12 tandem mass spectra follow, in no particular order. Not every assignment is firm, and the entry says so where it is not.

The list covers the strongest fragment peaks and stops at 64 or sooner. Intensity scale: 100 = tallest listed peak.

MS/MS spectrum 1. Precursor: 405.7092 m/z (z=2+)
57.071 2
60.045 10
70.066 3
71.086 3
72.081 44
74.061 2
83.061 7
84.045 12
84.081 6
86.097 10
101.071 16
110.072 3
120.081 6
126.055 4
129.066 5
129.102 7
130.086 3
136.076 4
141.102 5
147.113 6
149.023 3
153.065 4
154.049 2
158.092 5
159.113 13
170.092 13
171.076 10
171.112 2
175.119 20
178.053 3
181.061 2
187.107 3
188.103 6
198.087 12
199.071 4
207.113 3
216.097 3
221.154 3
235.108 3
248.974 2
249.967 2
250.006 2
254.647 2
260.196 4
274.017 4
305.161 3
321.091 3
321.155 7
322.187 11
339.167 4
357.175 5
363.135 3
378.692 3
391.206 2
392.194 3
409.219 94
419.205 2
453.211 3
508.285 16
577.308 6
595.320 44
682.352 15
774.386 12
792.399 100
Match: QSSVSFR
Chance of being right: 99%
Alternatives: none
Explained intensity: 57%
Bonds covered: 6 of 6
From protein: Keratin, type II cytoskeletal 5 (KRT5, P13647)
Taxon: Homo sapiens
Marked peaks: immonium S = 60.045; immonium V = 72.081; immonium Q-NH3 = 84.045; a1 = 101.071; immonium F = 120.081; y1-NH3 = 158.092; SV-CO internal = 159.113; y1 = 175.119; SV internal = 187.107; a2 = 188.103; b2-H2O = 198.087; b2-NH3 = 199.071; SF-CO internal = 207.113; b2 = 216.097; SF internal = 235.108; y4++ = 254.647; y2-NH3 = 305.161; y2 = 322.187; y3-H2O = 391.206; y3-NH3 = 392.194; y3 = 409.219; y4 = 508.285; y5-H2O = 577.308; y5 = 595.320; y6 = 682.352

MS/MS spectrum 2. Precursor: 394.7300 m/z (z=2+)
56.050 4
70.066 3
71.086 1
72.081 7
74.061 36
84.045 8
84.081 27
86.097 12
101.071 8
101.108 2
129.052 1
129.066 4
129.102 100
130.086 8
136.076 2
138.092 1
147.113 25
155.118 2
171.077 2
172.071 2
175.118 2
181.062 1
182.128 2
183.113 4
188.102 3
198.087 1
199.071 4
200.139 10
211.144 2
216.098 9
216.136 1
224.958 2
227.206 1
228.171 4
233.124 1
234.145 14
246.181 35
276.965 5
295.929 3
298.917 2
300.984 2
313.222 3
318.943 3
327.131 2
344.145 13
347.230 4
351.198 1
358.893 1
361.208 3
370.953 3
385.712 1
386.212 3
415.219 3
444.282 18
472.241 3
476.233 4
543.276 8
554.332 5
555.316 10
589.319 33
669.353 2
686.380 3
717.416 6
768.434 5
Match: AKLDDVK
Chance of being right: 99%
Alternatives: none
Explained intensity: 62%
Bonds covered: 6 of 6
From protein: Dihaem cytochrome c (SAMN05444388_10669, A0A1M5PVF5)
Taxon: Flavobacterium johnsoniae
Marked peaks: immonium V = 72.081; immonium K-NH3 = 84.081; immonium L/I = 86.097; immonium K = 101.108; y1-H2O = 129.102; y1-NH3 = 130.086; y1 = 147.113; b2-H2O = 182.128; b2-NH3 = 183.113; b2 = 200.139; y2-H2O = 228.171; y2 = 246.181; b3 = 313.222; LDD internal = 344.145; y3 = 361.208; precursor-NH3++ = 386.212; KLDD internal = 472.241; y4 = 476.233; b5 = 543.276; y5 = 589.319; y6 = 717.416

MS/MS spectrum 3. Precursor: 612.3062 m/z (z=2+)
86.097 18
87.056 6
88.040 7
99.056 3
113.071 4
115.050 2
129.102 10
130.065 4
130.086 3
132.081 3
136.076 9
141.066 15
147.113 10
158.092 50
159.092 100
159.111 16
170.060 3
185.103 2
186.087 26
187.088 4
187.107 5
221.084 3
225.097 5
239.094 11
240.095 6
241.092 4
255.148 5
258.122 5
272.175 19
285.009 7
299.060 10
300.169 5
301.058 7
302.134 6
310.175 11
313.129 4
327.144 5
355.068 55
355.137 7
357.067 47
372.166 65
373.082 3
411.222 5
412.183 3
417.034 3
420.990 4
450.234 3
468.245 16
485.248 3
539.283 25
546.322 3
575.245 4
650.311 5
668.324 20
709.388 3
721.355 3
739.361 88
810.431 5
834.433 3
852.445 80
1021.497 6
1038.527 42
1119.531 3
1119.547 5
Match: NAWIAEAGTYK
Chance of being right: 99%
Alternatives: none
Explained intensity: 70%
Bonds covered: 9 of 10
From protein: Beta-glucosidase (SAMN05444388_104193, A0A1M5MJ24)
Taxon: Flavobacterium johnsoniae
Marked peaks: immonium L/I = 86.097; a1 = 87.056; y1-H2O = 129.102; y1-NH3 = 130.086; immonium Y = 136.076; y1 = 147.113; a2 = 158.092; immonium W = 159.092; b2 = 186.087; AW internal = 258.122; WI-CO internal = 272.175; WI internal = 300.169; y2 = 310.175; b3-NH3 = 355.137; b3 = 372.166; y3 = 411.222; y4-H2O = 450.234; y4 = 468.245; b4 = 485.248; y5 = 539.283; y6-H2O = 650.311; y6 = 668.324; y7-H2O = 721.355; y7 = 739.361; y8-H2O = 834.433; y8 = 852.445; y9-NH3 = 1021.497; y9 = 1038.527

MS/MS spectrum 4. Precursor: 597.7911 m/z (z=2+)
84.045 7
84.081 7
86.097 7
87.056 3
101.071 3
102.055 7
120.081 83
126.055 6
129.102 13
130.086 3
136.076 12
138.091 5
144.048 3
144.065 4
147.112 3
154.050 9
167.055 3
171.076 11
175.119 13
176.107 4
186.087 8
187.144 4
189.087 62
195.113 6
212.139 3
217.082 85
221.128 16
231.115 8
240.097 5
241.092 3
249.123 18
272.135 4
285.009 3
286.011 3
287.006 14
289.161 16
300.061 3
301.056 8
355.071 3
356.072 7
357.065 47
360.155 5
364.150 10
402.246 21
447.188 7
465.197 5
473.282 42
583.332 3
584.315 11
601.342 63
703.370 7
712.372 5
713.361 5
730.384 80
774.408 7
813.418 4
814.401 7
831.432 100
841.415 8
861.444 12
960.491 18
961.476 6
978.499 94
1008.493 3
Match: SEFTEQALNR
Chance of being right: 99%
Alternatives: none
Explained intensity: 77%
Bonds covered: 8 of 9
Marked peaks: immonium E-H2O = 84.045; immonium L/I = 86.097; immonium N = 87.056; immonium Q = 101.071; immonium E = 102.055; immonium F = 120.081; y1 = 175.119; a2 = 189.087; b2 = 217.082; FT-CO internal = 221.128; FT-H2O internal = 231.115; FT internal = 249.123; y2-NH3 = 272.135; y2 = 289.161; b3 = 364.150; y3 = 402.246; b4-H2O = 447.188; b4 = 465.197; y4 = 473.282; y5-NH3 = 584.315; y5 = 601.342; y6-H2O = 712.372; y6-NH3 = 713.361; y6 = 730.384; y7-H2O = 813.418; y7-NH3 = 814.401; y7 = 831.432; y8-H2O = 960.491; y8-NH3 = 961.476; y8 = 978.499

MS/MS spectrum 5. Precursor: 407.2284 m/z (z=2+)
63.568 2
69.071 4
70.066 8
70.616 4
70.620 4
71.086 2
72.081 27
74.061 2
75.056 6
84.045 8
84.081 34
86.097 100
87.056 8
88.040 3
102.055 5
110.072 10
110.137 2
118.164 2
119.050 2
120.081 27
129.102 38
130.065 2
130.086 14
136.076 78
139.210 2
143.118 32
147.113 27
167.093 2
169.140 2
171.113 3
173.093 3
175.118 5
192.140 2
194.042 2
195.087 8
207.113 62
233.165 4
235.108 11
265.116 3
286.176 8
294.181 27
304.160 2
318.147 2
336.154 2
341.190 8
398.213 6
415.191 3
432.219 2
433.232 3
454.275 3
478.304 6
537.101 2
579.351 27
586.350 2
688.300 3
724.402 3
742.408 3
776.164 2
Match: AYTALFK
Chance of being right: 99%
Alternatives: none
Explained intensity: 71%
Bonds covered: 5 of 6
From protein: ThuA-like domain-containing protein (SAMN05444388_10278, A0A1M5IG88)
Taxon: Flavobacterium johnsoniae
Marked peaks: immonium T = 74.061; immonium K-NH3 = 84.081; immonium L/I = 86.097; immonium F = 120.081; y1-H2O = 129.102; y1-NH3 = 130.086; immonium Y = 136.076; y1 = 147.113; TA internal = 173.093; a2 = 207.113; b2 = 235.108; YT internal = 265.116; TAL internal = 286.176; y2 = 294.181; b3-H2O = 318.147; b3 = 336.154; y4 = 478.304; y5 = 579.351; y6-H2O = 724.402; y6 = 742.408

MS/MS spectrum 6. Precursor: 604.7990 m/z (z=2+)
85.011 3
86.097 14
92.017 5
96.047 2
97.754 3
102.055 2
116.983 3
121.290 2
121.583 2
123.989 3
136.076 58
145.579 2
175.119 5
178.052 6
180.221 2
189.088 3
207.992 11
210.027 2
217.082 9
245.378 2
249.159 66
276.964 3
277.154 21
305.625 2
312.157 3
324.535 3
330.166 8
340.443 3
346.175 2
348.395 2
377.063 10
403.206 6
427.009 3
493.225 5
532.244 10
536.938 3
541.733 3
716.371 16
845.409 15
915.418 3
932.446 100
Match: YLSEIAENNR
Chance of being right: 99%
Alternatives: none
Explained intensity: 81%
Bonds covered: 6 of 9
From protein: Fused isobutyryl-CoA mutase (icmF, A0A1J7CIH4)
Taxon: Flavobacterium johnsoniae
Marked peaks: immonium L/I = 86.097; immonium E = 102.055; immonium Y = 136.076; y1 = 175.119; SE-CO internal = 189.088; SE internal = 217.082; a2 = 249.159; b2 = 277.154; LSE-H2O internal = 312.157; LSE internal = 330.166; b3-H2O = 346.175; y3 = 403.206; b4 = 493.225; y4 = 532.244; y6 = 716.371; y7 = 845.409; y8-NH3 = 915.418; y8 = 932.446

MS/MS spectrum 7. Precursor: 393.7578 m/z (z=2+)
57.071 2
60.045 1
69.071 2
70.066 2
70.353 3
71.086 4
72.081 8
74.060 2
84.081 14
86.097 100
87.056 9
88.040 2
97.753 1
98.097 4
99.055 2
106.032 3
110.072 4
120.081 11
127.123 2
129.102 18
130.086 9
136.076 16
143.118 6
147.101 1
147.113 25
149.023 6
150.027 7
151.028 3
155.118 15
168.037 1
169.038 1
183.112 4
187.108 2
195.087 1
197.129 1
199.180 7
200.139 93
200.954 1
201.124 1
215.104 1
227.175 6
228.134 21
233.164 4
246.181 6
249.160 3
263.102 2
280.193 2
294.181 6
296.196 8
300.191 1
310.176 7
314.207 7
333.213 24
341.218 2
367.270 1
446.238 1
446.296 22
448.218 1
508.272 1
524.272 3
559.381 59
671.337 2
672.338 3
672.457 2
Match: NIILSVK
Chance of being right: 90%
Alternatives: INILSVK [5%]
Explained intensity: 76%
Bonds covered: 5 of 6
Marked peaks, assuming the first: immonium S = 60.045; immonium V = 72.081; immonium K-NH3 = 84.081; immonium L/I = 86.097; a1 = 87.056; y1-H2O = 129.102; y1-NH3 = 130.086; y1 = 147.113; LS-H2O internal = 183.112; SV internal = 187.108; II-CO internal = 199.180; a2 = 200.139; LS internal = 201.124; II internal = 227.175; b2 = 228.134; y2 = 246.181; y5++ = 280.193; ILS-H2O internal = 296.196; LSV internal = 300.191; ILS internal = 314.207; y3 = 333.213; b3 = 341.218; y4 = 446.296; y5 = 559.381

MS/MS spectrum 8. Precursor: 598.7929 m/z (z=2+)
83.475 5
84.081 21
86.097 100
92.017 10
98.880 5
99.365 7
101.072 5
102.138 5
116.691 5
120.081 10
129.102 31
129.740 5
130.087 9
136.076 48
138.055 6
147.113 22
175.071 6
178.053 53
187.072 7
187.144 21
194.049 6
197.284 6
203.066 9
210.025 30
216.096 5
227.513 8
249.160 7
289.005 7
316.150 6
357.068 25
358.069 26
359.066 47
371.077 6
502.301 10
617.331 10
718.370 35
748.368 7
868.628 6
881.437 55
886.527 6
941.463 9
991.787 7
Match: SDIYTDQQVK
Chance of being right: 99%
Alternatives: none
Explained intensity: 51%
Bonds covered: 6 of 9
From protein: Methylamine utilization protein MauG (SAMN05444388_104247, A0A1M5MQA8)
Taxon: Flavobacterium johnsoniae
Marked peaks: immonium K-NH3 = 84.081; immonium L/I = 86.097; immonium Q = 101.072; y1-H2O = 129.102; y1-NH3 = 130.087; immonium Y = 136.076; y1 = 147.113; a2 = 175.071; b2 = 203.066; b3 = 316.150; y4 = 502.301; y5 = 617.331; y6 = 718.370; y7 = 881.437

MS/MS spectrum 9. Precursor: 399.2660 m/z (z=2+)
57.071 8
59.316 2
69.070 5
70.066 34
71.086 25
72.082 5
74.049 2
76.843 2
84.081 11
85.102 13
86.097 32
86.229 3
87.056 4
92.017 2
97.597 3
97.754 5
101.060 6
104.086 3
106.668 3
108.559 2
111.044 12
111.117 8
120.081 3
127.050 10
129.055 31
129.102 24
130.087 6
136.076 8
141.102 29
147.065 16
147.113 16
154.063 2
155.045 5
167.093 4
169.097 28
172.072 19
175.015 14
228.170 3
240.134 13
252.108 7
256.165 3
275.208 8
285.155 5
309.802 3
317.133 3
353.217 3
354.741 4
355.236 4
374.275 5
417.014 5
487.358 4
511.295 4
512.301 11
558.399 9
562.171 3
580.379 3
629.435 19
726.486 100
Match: APAAIVKK
Chance of being right: 99%
Alternatives: none
Explained intensity: 57%
Bonds covered: 7 of 7
From protein: Subtilase family protein (SAMN05444388_101751, A0A1M5H8U8)
Taxon: Flavobacterium johnsoniae
Marked peaks: immonium P = 70.066; immonium V = 72.082; immonium K-NH3 = 84.081; immonium L/I = 86.097; y1-H2O = 129.102; y1-NH3 = 130.087; a2 = 141.102; y1 = 147.113; b2 = 169.097; VK internal = 228.170; b3 = 240.134; AAI internal = 256.165; y2 = 275.208; PAAI internal = 353.217; y7-NH3++ = 355.236; y3 = 374.275; y4 = 487.358; y5 = 558.399; PAAIVK internal = 580.379; y6 = 629.435; y7 = 726.486

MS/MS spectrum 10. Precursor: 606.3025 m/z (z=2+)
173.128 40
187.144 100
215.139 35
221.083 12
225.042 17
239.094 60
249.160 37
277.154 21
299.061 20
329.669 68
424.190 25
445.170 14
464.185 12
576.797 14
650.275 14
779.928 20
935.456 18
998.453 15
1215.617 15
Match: YLM(ox)VIDENAK
Chance of being right: 60%
Alternatives: none
Marked peaks: a2 = 249.160; b2 = 277.154; b3 = 424.190; y8 = 935.456

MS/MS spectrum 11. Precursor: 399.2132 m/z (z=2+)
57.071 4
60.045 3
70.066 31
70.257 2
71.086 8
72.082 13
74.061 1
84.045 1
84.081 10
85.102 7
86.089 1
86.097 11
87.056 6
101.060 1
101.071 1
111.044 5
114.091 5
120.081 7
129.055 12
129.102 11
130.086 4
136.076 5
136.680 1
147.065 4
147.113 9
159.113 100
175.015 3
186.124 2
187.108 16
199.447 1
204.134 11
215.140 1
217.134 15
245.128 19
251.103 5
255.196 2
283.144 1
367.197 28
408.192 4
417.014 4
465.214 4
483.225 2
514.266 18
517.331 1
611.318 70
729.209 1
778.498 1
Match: SVPFYGK
Chance of being right: 99%
Alternatives: none
Explained intensity: 80%
Bonds covered: 5 of 6
Marked peaks: a1 = 60.045; immonium P = 70.066; immonium V = 72.082; immonium K-NH3 = 84.081; immonium F = 120.081; y1-H2O = 129.102; y1-NH3 = 130.086; immonium Y = 136.076; y1 = 147.113; a2 = 159.113; y2-H2O = 186.124; b2 = 187.108; y2 = 204.134; PF-CO internal = 217.134; PF internal = 245.128; y3 = 367.197; PFY internal = 408.192; PFYG internal = 465.214; y4 = 514.266; y5 = 611.318

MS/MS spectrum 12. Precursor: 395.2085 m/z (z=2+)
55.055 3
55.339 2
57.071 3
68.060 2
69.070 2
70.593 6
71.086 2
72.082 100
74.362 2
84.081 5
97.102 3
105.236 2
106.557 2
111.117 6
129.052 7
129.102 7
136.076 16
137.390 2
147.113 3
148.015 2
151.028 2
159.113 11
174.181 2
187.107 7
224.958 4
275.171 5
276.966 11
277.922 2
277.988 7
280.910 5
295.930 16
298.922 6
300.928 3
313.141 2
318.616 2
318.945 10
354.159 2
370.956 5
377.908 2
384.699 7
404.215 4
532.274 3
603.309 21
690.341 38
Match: VSAQEGAK
Chance of being right: 99%
Alternatives: none
Explained intensity: 57%
Bonds covered: 6 of 7
From protein: Putative auto-transporter adhesin, head GIN domain (SAMN05444388_101928, A0A1M5HMU5)
Taxon: Flavobacterium johnsoniae
Marked peaks: immonium V = 72.082; immonium K-NH3 = 84.081; y1-H2O = 129.102; y1 = 147.113; a2 = 159.113; b2 = 187.107; y3 = 275.171; y4 = 404.215; y5 = 532.274; y6 = 603.309; y7 = 690.341

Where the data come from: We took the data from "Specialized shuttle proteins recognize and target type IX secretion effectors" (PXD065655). The material is from Flavobacterium johnsoniae. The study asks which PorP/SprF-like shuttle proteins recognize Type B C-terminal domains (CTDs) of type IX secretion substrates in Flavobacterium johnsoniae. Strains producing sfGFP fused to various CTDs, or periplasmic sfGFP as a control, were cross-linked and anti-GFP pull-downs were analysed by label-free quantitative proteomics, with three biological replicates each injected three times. Digest: trypsin. The data come from Q Exactive Plus. Note that fragments of known charge are reported as if singly charged.